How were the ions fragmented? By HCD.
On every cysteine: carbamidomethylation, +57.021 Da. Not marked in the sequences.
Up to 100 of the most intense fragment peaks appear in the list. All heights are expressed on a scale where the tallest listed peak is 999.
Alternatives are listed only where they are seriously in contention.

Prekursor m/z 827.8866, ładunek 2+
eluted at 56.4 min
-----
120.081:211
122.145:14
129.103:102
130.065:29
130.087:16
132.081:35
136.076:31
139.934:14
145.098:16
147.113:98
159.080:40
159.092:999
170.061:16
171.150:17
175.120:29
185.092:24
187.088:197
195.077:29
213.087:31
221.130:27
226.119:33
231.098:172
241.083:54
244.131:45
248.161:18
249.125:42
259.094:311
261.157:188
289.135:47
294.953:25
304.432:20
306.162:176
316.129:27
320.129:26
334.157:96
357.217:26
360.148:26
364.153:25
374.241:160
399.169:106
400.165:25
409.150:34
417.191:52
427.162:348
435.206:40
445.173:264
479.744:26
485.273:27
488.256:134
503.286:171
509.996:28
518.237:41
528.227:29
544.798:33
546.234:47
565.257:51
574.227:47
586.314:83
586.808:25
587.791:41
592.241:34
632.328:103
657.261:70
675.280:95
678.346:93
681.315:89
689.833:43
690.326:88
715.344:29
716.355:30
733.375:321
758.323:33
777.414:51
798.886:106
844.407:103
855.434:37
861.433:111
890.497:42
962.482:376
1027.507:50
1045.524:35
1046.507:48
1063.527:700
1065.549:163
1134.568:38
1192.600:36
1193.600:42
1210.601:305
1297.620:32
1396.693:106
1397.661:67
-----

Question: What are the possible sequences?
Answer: {"EQ(deam)WFTTQTEELNK": 0.99}

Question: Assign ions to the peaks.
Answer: {"y1": 147.11, "y2": 261.16, "y3": 374.24, "y4": 503.29, "y5": 632.33, "y6": 733.38, "y7": 861.43, "y8": 962.48, "y9": 1063.53, "y10": 1210.60, "b2": 259.09, "b3": 445.17, "b4": 592.24, "y1-H2O": 129.10, "y1-NH3": 130.09, "y2-NH3": 244.13, "y3-NH3": 357.22, "y4-H2O": 485.27, "y6-NH3": 716.36, "y7-NH3": 844.41, "y9-H2O": 1045.52, "y9-NH3": 1046.51, "y11-H2O^2": 689.83, "y11-NH3^2": 690.33, "b2-H2O": 241.08, "b3-H2O": 427.16, "b4-H2O": 574.23, "b5-H2O": 675.28, "a2": 231.10, "FT-CO internal": 221.13, "FT internal": 249.13, "WF-CO internal": 306.16, "Q(deam)W internal": 316.13, "WF internal": 334.16, "WFT-H2O internal": 417.19, "WFT internal": 435.21, "F immonium": 120.08, "W immonium": 159.09}